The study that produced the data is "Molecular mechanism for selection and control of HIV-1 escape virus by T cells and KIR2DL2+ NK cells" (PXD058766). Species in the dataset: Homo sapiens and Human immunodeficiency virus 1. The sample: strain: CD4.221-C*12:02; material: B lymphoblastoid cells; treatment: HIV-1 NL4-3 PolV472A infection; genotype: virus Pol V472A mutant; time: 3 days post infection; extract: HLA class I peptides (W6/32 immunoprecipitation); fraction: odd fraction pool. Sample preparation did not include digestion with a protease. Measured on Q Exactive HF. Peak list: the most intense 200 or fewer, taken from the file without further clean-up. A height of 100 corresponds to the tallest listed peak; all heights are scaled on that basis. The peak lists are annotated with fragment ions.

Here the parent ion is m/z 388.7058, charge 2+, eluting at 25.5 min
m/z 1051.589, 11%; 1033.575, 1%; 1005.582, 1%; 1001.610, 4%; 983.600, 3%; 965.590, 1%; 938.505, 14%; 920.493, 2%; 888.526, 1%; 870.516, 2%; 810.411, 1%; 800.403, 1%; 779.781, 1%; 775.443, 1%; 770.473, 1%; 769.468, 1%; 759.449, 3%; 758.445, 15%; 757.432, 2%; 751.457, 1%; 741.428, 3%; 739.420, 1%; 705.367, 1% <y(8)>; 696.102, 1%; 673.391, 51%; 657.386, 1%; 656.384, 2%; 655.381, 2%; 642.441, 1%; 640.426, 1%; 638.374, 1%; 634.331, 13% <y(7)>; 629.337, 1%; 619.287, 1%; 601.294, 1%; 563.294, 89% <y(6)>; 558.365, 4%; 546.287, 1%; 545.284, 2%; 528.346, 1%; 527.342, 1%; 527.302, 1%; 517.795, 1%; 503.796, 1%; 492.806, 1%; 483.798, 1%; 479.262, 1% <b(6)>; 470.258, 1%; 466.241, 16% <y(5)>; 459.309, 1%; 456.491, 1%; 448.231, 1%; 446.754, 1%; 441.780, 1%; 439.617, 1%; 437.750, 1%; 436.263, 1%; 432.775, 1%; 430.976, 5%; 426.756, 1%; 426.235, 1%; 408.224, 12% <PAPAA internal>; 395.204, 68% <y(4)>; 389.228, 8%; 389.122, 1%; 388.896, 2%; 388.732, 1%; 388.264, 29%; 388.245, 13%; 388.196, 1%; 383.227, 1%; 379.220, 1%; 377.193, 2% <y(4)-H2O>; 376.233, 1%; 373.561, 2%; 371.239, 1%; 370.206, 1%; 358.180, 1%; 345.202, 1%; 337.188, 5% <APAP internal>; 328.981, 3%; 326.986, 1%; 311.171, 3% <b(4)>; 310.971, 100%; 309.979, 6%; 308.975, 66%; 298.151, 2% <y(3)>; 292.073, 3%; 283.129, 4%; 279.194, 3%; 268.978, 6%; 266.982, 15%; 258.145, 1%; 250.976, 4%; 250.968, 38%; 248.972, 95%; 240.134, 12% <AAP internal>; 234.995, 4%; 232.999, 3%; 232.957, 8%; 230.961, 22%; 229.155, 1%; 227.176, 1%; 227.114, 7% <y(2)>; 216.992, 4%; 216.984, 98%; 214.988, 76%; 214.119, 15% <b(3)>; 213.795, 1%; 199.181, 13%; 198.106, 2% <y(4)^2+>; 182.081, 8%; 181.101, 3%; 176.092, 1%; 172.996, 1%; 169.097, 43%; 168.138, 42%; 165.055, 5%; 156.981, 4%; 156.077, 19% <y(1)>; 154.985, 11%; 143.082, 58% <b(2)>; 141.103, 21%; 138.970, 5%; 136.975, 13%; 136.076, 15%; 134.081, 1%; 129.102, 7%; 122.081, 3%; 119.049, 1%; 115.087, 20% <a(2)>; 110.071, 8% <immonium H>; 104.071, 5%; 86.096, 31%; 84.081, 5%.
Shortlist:
1) AAAPAPAAH	almost certain
Mass error: -0.8 ppm; Intensity explained: 26%; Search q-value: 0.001; From protein: Y-box-binding protein 3 (YBX3, P16989); Residues whose order the peaks leave open: none